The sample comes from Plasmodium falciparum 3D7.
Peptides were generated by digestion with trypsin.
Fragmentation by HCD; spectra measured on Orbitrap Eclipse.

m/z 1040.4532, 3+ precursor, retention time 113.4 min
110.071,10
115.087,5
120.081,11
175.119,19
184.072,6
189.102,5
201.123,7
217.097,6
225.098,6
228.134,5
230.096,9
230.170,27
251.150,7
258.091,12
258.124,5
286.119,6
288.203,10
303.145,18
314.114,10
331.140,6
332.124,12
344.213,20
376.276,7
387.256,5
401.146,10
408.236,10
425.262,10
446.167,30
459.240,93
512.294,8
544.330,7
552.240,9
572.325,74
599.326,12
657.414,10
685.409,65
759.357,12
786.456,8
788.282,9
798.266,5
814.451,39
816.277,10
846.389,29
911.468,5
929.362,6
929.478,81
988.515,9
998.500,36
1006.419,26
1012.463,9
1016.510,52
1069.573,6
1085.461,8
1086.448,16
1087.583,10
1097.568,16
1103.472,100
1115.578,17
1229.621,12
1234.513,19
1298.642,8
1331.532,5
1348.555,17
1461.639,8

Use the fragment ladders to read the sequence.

At charge 3+, a precursor m/z of 1040.4532 gives a neutral mass of 3118.338 Da.

y fragments, read from the C-terminus, starting with one water and one proton (19.018):
y1 175.119: +156.101 = R
y2 288.203: +113.084 = L/I
y3 425.262: +137.059 = H
y4 512.294: +87.032 = S
y5 599.326: +87.032 = S
y6 759.357: +160.031 = C(+57.02)
y7 846.389: +87.032 = S
y8 1006.419: +160.030 = C(+57.02)
y9 1103.472: +97.053 = P
y10 1234.513: +131.041 = M
y11 1348.555: +114.042 = N
y12 1461.639: +113.084 = L/I
End of the y ladder to MH+: 1657.71 = unidentified residues

b series from the N-terminal end, starting value H+ (1.007):
b1 344.213: +343.206 = N with the terminal +229.16
b2 459.240: +115.027 = D
b3 572.325: +113.085 = L/I
b4 685.409: +113.084 = L/I
b5 814.451: +129.042 = E
b6 929.478: +115.027 = D
b7 1016.510: +87.032 = S
b8 1115.578: +99.068 = V
b9 1229.621: +114.043 = N

From b 1229.621, y 1461.639 and the neutral mass: 429.09 = unidentified residues

So far the sequence reads [+229.1629]-NDLLEDSVN[429.09 Da]LNMPC[+57.0215]SC[+57.0215]SSHLR, with masses in place of the unread parts. Read L as L or I.

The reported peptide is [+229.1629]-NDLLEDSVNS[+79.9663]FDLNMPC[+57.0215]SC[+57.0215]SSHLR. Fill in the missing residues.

429.09 Da is S[+79.9663]FD, whose residues add up to 429.094.
Calculated mass 3118.340 Da; observed 3118.338 Da.

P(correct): 99%
Ions assigned:
ion	m/z
immonium H	110.071
immonium F	120.081
y1	175.119
int. SH	225.098
int. LN	228.134
int. PC[+57.0215]-CO	230.096
whole tag	230.170
int. HL	251.150
int. PC[+57.0215]	258.091
y2	288.203
b1	344.213
y3-NH3	408.236
y3	425.262
b2	459.240
y4	512.294
a3	544.330
y9²⁺	552.240
b3	572.325
y5	599.326
a4	657.414
b4	685.409
y6	759.357
a5	786.456
b5	814.451
y7	846.389
b6-H2O	911.468
b6	929.478
a7	988.515
b7-H2O	998.500
y8	1006.419
b7	1016.510
y9-H2O	1085.461
y9-NH3	1086.448
a8	1087.583
b8-H2O	1097.568
y9	1103.472
b8	1115.578
b9	1229.621
y10	1234.513
b10-H3PO4	1298.642
y11-NH3	1331.532
y11	1348.555
y12	1461.639